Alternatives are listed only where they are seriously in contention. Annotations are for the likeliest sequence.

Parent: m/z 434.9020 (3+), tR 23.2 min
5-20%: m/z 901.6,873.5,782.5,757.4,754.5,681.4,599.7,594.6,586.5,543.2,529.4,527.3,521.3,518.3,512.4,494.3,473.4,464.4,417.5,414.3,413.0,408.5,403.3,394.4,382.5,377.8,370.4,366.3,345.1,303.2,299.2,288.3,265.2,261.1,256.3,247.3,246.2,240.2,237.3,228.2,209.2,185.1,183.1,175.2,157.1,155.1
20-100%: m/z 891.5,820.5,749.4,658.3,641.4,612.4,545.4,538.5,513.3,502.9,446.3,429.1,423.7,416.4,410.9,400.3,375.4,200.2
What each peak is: nothing assigned
Assignment: unknown
Precursor neutral mass: 1301.684 Da

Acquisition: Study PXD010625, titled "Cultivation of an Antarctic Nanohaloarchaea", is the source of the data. The proteins were cleaved with trypsin. Data acquired on Orbitrap Fusion Lumos. MS2 resolution: low (0.5 m/z tolerance).